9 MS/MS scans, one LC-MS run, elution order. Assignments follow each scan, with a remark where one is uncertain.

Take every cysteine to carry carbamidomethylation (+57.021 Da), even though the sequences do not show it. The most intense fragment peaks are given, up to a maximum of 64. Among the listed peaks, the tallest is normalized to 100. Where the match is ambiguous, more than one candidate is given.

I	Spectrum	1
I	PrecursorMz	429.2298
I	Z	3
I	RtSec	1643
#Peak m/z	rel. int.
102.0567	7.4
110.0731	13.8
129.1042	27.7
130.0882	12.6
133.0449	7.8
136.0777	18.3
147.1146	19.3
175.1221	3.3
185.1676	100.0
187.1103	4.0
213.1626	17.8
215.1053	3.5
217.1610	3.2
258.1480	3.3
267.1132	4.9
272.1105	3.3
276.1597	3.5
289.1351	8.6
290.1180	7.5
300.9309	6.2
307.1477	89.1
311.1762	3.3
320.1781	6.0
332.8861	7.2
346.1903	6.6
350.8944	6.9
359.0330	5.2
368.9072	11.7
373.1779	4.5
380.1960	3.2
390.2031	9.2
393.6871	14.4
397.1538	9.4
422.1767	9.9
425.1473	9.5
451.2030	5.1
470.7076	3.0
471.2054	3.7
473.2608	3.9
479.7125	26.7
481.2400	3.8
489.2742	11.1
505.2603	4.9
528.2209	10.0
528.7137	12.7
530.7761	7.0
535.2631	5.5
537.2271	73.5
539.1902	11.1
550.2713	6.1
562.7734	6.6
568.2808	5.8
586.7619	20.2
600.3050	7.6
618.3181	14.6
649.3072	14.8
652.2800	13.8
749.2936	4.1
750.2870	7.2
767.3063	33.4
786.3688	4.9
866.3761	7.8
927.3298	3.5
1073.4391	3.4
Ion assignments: imm(E) (102.0567), imm(H) (110.0731), y1-H2O+ (129.1042), y1-NH3+ (130.0882), y1+ (147.1146), y2-H2O+ (258.1480), y2+ (276.1597), y3-NH3+ (373.1779), b3+ (380.1960), y3+ (390.2031), y4+ (489.2742), b9++ (505.2603), b5-H2O+ (550.2713), b5+ (568.2808), y5-H2O+ (600.3050), y5+ (618.3181)
Likeliest peptide: LEHTSVEVNEK isolated at M+1
Match confidence: 90%
Lower-ranked matches: none close
Calculated mass: 1283.6357 Da
Cleavages seen: 7 of 10
Measured neutral mass: 1284.668 Da (M+1 peak)

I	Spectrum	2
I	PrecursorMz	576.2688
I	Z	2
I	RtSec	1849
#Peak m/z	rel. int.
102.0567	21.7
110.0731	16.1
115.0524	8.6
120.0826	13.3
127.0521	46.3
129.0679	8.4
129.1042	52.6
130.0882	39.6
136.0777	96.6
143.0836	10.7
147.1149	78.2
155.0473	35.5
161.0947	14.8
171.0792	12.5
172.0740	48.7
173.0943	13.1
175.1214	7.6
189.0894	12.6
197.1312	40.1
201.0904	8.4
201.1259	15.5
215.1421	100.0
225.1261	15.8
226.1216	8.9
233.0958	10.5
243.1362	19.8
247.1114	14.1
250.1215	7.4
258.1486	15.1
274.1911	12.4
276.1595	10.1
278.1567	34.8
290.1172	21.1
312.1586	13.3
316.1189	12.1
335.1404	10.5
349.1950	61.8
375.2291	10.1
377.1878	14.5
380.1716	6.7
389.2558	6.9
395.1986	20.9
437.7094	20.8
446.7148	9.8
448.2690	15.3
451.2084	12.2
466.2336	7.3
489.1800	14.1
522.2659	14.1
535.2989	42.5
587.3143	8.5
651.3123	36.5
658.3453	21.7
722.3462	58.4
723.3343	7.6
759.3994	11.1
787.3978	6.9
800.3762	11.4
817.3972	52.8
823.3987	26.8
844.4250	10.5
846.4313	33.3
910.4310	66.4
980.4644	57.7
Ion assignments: y1-H2O+ (129.1042), y1-NH3+ (130.0882), imm(Y) (136.0777), y1+ (147.1149), b2-NH3+ (155.0473), b2+ (172.0740), internal SVA (258.1486), y2+ (278.1567), b3+ (335.1404), y3+ (349.1950), y4+ (448.2690), b5+ (489.1800), y5+ (535.2989), y8-NH3+ (800.3762), y8+ (817.3972), y9+ (980.4644)
Likeliest peptide: GNYN(-nh3)GQSVAMK
Match confidence: 45%
Lower-ranked matches: GNYNGQ(-nh3)SVAMK - 25%; other - 30%
Too few site-determining ions to place the modification firmly.
Measured neutral mass: 1150.523 Da

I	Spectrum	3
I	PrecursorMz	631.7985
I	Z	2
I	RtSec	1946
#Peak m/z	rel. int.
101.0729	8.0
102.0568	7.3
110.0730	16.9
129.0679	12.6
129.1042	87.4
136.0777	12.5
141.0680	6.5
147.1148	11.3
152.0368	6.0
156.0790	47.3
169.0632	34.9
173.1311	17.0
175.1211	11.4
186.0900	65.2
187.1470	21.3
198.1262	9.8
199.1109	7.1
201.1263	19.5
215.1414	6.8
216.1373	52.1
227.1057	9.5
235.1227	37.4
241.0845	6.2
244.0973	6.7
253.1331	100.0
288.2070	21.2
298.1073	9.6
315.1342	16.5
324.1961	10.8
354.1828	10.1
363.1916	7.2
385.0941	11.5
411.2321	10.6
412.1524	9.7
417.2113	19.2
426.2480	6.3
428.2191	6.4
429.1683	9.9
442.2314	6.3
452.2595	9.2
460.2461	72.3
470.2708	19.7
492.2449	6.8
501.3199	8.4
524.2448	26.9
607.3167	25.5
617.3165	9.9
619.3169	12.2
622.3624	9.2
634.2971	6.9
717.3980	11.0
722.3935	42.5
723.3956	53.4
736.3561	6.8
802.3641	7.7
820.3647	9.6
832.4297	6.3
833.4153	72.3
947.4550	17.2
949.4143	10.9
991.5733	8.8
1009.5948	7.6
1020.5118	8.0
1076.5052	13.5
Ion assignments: imm(Q) (101.0729), imm(E) (102.0568), y1-H2O+ (129.1042), y1+ (147.1148), b2-NH3+ (169.0632), b2+ (186.0900), b3-NH3+ (298.1073), b3+ (315.1342), y3+ (363.1916), b4-NH3+ (412.1524), y7++ (417.2113), y4-H2O+ (442.2314), y4+ (460.2461), y5+ (607.3167), y6+ (736.3561), y7+ (833.4153), y8+ (947.4550), y9+ (1076.5052)
Likeliest peptide: GQENPEFPSEK isolated at M+1
Match confidence: 99%
Lower-ranked matches: none close
Calculated mass: 1260.5622 Da
Cleavages seen: 8 of 10
Measured neutral mass: 1261.582 Da (M+1 peak)

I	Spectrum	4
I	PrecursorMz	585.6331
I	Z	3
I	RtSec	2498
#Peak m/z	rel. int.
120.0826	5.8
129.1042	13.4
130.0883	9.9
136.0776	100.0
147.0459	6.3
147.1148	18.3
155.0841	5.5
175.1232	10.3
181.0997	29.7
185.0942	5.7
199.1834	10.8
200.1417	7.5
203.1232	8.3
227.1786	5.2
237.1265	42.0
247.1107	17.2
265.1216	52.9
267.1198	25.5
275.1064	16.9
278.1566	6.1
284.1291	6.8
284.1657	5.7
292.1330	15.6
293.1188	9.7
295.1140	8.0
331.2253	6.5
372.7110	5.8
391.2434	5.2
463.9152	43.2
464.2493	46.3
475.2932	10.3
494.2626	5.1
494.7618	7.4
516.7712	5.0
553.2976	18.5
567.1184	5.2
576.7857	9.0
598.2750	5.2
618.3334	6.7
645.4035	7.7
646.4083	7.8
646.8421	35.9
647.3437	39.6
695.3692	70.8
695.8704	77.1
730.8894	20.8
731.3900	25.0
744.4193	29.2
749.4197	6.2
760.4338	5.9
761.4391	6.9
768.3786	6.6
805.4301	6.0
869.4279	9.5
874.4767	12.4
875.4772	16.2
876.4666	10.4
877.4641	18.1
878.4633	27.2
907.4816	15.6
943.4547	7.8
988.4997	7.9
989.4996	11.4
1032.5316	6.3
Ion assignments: imm(Y) (136.0776), y1+ (175.1232), a2+ (265.1216), b2-H2O+ (275.1064), internal PGE (284.1291), b2+ (293.1188), y2+ (331.2253), y12+++ (463.9152), y12+++ isotope (464.2493), y10++ (618.3334), y11++ (646.8421), y11++ isotope (647.3437), y12++ (695.3692), y12++ isotope (695.8704), y13++ (730.8894), y13++ isotope (731.3900)
Likeliest peptide: EYAPGEYEIIAGERR isolated at M+2
Match confidence: 90%
Lower-ranked matches: none close
Calculated mass: 1751.8479 Da
Cleavages seen: 6 of 14
Measured neutral mass: 1753.877 Da (M+2 peak)

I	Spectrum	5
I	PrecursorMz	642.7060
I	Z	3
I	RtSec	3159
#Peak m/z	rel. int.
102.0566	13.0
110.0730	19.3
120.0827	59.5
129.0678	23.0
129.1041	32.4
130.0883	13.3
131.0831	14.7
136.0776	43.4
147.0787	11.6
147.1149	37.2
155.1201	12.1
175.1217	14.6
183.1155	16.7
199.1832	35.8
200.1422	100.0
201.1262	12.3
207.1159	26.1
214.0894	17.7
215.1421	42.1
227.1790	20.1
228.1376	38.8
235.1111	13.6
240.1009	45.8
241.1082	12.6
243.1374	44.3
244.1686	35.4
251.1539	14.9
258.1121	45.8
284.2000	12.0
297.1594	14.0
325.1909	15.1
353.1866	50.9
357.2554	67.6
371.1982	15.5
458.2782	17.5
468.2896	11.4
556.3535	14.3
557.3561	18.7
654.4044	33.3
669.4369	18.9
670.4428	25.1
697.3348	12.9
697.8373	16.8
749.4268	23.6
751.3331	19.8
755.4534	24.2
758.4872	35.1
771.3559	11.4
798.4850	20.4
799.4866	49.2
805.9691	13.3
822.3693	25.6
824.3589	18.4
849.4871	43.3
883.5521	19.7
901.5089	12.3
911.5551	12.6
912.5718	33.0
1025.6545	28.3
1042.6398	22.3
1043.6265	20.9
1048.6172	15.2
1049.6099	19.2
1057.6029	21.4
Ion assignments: imm(E) (102.0566), y1+ (175.1217), a2+ (200.1422), b2+ (228.1376), b3-H2O+ (297.1594), y4+ (458.2782), y6+ (654.4044), y14++ (749.4268), y7+ (755.4534), y15++ (805.9691), y16++ (849.4871), y8+ (883.5521)
Likeliest peptide: NLSLAELSDVKTPVPSVR isolated at M+1
Match confidence: 90%
Lower-ranked matches: none close
Calculated mass: 1924.0629 Da
Cleavages seen: 8 of 17
Measured neutral mass: 1925.096 Da (M+1 peak)

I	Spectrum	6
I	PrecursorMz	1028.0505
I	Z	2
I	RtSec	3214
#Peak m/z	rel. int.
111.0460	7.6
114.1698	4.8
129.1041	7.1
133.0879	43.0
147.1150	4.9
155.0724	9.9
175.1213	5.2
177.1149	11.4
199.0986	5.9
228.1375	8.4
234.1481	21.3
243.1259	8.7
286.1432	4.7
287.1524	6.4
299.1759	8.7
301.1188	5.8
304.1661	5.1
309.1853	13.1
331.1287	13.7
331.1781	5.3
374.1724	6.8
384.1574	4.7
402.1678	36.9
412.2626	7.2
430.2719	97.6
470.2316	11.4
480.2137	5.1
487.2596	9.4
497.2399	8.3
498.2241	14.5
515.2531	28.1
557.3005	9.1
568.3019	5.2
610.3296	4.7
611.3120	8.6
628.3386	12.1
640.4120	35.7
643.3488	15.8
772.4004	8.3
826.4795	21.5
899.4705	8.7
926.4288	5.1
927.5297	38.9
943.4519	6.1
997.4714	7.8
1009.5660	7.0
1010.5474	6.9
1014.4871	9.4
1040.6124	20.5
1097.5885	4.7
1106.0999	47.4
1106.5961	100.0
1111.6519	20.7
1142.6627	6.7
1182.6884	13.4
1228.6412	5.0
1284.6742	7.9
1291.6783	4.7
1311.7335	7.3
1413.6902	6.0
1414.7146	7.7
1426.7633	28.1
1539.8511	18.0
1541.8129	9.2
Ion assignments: y1-H2O+ (129.1041), y1+ (147.1150), y2+ (234.1481), internal NAL (299.1759), internal DNA (301.1188), b3+ (331.1287), a4+ (374.1724), b4-H2O+ (384.1574), b4+ (402.1678), y4-H2O+ (412.2626), y4+ (430.2719), a5+ (487.2596), b5-H2O+ (497.2399), b5-NH3+ (498.2241), b5+ (515.2531), b6-H2O+ (610.3296), b6-NH3+ (611.3120), b6+ (628.3386), y6+ (640.4120), y8+ (826.4795), b9-NH3+ (926.4288), y9+ (927.5297), b9+ (943.4519), b10+ (1014.4871), y10+ (1040.6124), y11+ (1111.6519), y12+ (1182.6884), y13+ (1311.7335), y14+ (1426.7633), y15+ (1539.8511)
Likeliest peptide: TDNALIDEAAITGEPIPVSK isolated at M+1
Match confidence: 99%
Lower-ranked matches: none close
Calculated mass: 2053.0579 Da
Cleavages seen: 14 of 19
Measured neutral mass: 2054.086 Da (M+1 peak)

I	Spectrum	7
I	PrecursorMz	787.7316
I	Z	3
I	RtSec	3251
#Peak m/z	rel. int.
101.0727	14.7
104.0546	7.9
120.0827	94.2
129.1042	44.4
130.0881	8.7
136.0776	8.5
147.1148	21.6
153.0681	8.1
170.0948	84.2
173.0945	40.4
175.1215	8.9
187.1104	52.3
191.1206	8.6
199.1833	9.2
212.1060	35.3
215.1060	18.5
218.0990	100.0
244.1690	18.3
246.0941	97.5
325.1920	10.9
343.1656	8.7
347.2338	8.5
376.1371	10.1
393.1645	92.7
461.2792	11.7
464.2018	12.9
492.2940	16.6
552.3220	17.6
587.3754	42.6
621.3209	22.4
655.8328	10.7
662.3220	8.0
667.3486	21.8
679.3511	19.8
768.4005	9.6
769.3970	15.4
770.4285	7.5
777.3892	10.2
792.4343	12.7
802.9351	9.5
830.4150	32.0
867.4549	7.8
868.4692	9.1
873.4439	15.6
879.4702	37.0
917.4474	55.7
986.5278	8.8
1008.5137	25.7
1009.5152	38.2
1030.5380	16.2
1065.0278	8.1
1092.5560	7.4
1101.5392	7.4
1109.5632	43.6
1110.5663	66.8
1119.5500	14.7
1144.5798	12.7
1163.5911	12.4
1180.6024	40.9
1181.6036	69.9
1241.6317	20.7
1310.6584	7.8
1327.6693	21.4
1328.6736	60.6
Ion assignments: imm(Q) (101.0727), imm(F) (120.0827), imm(Y) (136.0776), y1+ (175.1215), a2+ (187.1104), b2+ (215.1060), internal PNL (325.1920), b3+ (343.1656), y4+ (552.3220), y10++ (621.3209), y5+ (667.3486), y6+ (830.4150), y7+ (917.4474), y17++ (1009.5152), y8+ (1030.5380), y18-NH3++ (1065.0278), b10-H2O+ (1101.5392), b10+ (1119.5500), y9+ (1144.5798), y10+ (1241.6317)
Likeliest peptide: DVQN(deam)GLKESFPNLSYDTIYR isolated at M+1
Match confidence: 90%
Lower-ranked matches: none close
Calculated mass: 2359.1332 Da
Cleavages seen: 10 of 19
Measured neutral mass: 2360.173 Da (M+1 peak)

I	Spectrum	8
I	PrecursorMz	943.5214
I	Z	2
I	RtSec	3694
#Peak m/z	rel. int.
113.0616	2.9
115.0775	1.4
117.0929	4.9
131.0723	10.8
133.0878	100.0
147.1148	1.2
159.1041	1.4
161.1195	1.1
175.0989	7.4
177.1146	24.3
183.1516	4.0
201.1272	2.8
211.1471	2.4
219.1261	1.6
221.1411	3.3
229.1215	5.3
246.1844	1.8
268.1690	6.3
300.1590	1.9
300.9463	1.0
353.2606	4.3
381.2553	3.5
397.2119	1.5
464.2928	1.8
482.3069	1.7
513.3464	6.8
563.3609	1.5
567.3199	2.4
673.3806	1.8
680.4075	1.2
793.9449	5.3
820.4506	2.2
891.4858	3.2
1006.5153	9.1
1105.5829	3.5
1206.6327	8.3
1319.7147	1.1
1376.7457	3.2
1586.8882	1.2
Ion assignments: y1+ (147.1148), a2+ (201.1272), b2+ (229.1215), y2+ (246.1844), internal PLG (268.1690), b3+ (300.1590), internal PLGI (381.2553), b4+ (397.2119), internal PLGIT (482.3069), y5+ (513.3464), b6+ (567.3199), y6+ (673.3806), b7+ (680.4075), y15++ (793.9449), y7+ (820.4506), y8+ (891.4858), y9+ (1006.5153), y10+ (1105.5829), y11+ (1206.6327), y12+ (1319.7147), y13+ (1376.7457), y15+ (1586.8882)
Likeliest peptide: DLAPLGITVN(deam)AFCPGIVK
Match confidence: 99%
Lower-ranked matches: none close
Calculated mass: 1885.0019 Da
Cleavages seen: 14 of 17
Measured neutral mass: 1885.028 Da

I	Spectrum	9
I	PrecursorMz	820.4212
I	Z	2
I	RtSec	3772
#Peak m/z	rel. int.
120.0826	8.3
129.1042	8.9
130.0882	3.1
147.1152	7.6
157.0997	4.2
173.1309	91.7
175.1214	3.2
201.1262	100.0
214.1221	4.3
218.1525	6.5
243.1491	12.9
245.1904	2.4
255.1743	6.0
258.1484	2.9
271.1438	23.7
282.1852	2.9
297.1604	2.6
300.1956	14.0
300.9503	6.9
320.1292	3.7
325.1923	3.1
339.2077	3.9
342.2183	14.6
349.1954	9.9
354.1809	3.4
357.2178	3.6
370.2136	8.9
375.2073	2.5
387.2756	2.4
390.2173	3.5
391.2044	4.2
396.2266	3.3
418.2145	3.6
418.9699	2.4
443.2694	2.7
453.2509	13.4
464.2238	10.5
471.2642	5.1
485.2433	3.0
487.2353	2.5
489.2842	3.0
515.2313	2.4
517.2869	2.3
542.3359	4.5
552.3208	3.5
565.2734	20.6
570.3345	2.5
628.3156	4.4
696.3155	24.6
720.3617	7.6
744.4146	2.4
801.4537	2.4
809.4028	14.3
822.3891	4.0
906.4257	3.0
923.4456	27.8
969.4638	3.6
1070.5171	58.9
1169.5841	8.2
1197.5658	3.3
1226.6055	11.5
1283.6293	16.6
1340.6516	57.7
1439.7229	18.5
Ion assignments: imm(F) (120.0826), y1-H2O+ (129.1042), y1-NH3+ (130.0882), y1+ (147.1152), internal VG (157.0997), a2+ (173.1309), b2+ (201.1262), internal VGG (214.1221), y2+ (218.1525), internal VGGG (271.1438), b3-H2O+ (282.1852), b3+ (300.1956), b4-H2O+ (339.2077), y3+ (349.1954), b4+ (357.2178), internal FNL (375.2073), b5-H2O+ (396.2266), internal GVFN (418.2145), a6+ (443.2694), b6-H2O+ (453.2509), y4+ (464.2238), b6+ (471.2642), a7+ (542.3359), b7-H2O+ (552.3208), y5+ (565.2734), b7+ (570.3345), y6+ (696.3155), y14++ (720.3617), y7+ (809.4028), y8-NH3+ (906.4257), y8+ (923.4456), y9+ (1070.5171), y10+ (1169.5841), y11+ (1226.6055), y12+ (1283.6293), y13+ (1340.6516), y14+ (1439.7229)
Likeliest peptide: SIVGGGVFNLMTDMAK
Match confidence: 99%
Lower-ranked matches: none close
Calculated mass: 1638.8109 Da
Cleavages seen: 14 of 15
Measured neutral mass: 1638.828 Da

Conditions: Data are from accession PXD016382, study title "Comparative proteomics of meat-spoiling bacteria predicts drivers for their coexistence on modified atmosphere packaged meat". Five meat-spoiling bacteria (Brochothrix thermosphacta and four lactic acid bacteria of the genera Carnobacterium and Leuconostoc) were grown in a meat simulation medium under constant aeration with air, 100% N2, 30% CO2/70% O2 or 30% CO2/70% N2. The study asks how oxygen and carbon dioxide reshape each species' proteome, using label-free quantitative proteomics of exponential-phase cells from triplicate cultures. Sample conditions: material: bacterial cells; medium: meat simulation medium; time: exponential growth phase. Digestion of the proteins employed trypsin. For these measurements the instrument was Q Exactive HF-X and fragmentation was done by HCD.